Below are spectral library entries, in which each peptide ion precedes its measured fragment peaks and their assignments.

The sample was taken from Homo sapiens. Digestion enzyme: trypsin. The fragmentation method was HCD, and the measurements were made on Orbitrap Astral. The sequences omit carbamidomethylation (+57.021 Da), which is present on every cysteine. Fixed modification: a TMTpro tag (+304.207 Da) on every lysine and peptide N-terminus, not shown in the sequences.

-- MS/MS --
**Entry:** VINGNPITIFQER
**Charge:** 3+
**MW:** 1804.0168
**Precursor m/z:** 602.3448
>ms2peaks
mz:120.08 int:15 imm F
mz:172.07 int:10 internal NG
mz:175.12 int:15 y1
mz:183.15 int:30 internal PI-CO
mz:187.14 int:11
mz:211.14 int:10 internal PI
mz:241.09 int:5
mz:276.13 int:12 internal FQ
mz:287.14 int:5 y2-NH3
mz:294.18 int:9 internal PIT-H2O
mz:304.16 int:7 y2
mz:305.22 int:10 whole tag
mz:312.19 int:10 internal PIT
mz:337.15 int:7
mz:364.19 int:5
mz:376.29 int:16 a1
mz:404.28 int:92 b1
mz:420.24 int:5
mz:451.32 int:6
mz:484.30 int:5
mz:517.37 int:45 b2
mz:531.38 int:6
mz:562.26 int:6 y4-NH3
mz:579.29 int:36 y4
mz:631.41 int:21 b3
mz:688.43 int:30 b4
mz:692.37 int:23 y5
mz:705.46 int:8
mz:749.40 int:7
mz:757.46 int:12
mz:757.59 int:6
mz:774.48 int:7 a5
mz:775.41 int:7 y6-H2O
mz:778.44 int:7
mz:785.45 int:13 b5-NH3
mz:793.42 int:100 y6
mz:801.47 int:6
mz:802.47 int:62 b5
mz:906.50 int:26 y7
mz:1003.55 int:49 y8
Confidence: 0.99

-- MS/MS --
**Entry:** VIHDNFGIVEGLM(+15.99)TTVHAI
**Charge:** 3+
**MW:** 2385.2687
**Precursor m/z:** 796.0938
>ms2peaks
mz:110.07 int:62 imm H
mz:113.07 int:15
mz:115.09 int:13
mz:120.08 int:60 imm F
mz:172.11 int:12
mz:209.10 int:15 internal HA
mz:305.21 int:11 whole tag
mz:323.22 int:22
mz:340.20 int:20 y3
mz:385.23 int:25 b4++
mz:404.28 int:25 b1
mz:419.26 int:10
mz:428.25 int:30
mz:442.25 int:26 b5++
mz:442.74 int:10
mz:451.32 int:16
mz:493.27 int:21
mz:501.79 int:31
mz:515.78 int:18 b6++
mz:517.37 int:41 b2
mz:533.30 int:13
mz:535.78 int:24 b7-NH3++
mz:544.30 int:100 b7++
mz:586.85 int:13
mz:591.32 int:12
mz:598.39 int:21
mz:600.84 int:21 b8++
mz:646.39 int:11
mz:652.40 int:10
mz:654.43 int:13 b3
mz:708.37 int:10
mz:769.44 int:10 b4
mz:778.42 int:12
mz:781.93 int:14
mz:782.40 int:17
mz:805.02 int:10
mz:806.41 int:46
mz:912.55 int:16
mz:932.12 int:10
mz:984.49 int:10
Confidence: 0.99